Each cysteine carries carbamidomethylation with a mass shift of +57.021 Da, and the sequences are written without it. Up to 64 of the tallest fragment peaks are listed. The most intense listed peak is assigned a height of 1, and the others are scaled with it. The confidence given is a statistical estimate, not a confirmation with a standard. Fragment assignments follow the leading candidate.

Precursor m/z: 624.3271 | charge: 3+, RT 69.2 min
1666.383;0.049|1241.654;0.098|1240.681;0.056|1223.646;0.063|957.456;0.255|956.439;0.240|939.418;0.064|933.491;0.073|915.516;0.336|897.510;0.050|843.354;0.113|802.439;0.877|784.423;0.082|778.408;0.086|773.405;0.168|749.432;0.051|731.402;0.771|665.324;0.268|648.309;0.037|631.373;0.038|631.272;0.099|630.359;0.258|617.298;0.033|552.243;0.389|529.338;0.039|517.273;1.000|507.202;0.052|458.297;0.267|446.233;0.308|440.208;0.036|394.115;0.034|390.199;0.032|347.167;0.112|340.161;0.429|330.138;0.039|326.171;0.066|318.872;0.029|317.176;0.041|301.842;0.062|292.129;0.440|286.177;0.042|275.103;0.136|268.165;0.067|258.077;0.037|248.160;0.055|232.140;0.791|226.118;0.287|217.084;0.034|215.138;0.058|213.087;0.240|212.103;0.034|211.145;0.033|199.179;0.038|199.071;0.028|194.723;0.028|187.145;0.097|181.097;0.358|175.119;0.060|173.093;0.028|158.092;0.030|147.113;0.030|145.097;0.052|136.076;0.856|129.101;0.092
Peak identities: y1 +R at 175.12; y2 +G at 232.14; y3 +D at 347.17; y4 +V at 446.23; y5 +A at 517.27; y6 +L at 630.36; y7 +T at 731.40; y8 +A at 802.44; y9 +I at 915.52; y12 +PDI at 1240.68; b2 +YQ at 292.13; b5 +PQN at 631.27; b7 +PD at 843.35; b8 +I at 956.44; y1-NH3 at 158.09; y3-NH3 at 330.14; y8-H2O at 784.42; y9-H2O at 897.51; y12-NH3 at 1223.65; b2-NH3 at 275.10; b8-NH3 at 939.42; internal AT-CO at 145.10; internal AT at 173.09; internal TL-CO at 187.15; internal NP at 212.10; internal PD at 213.09; internal TL at 215.14; internal QP at 226.12; internal IAT-H2O at 268.17; internal IAT at 286.18; internal PDI at 326.17; internal PQN at 340.16; internal PQNPD at 552.24; internal PQNPDI at 665.32; immonium Y at 136.08
ID: YQPQNPDIIATLAVDGR (99%)
Modifications: none
Elemental formula: C82H131N23O27
Share of listed intensity explained: 80%
Cleavages seen: 12 of 16
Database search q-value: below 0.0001
Protein's organism: Sordaria macrospora
Observed mass: 1869.959 Da
Order taken from the database: Y1-Q2, P3-N5, P6-D7

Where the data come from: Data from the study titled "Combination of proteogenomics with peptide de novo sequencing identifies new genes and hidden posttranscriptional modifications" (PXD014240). Sample species: Sordaria macrospora. Conditions of this sample: strain: R19027 (wild type); genotype: wild type; genome: PRJNA391581; material: mycelium; time: 7 days; medium: BMM liquid medium; method: trypsin digestion, pH 8. Protein digestion was performed with trypsin.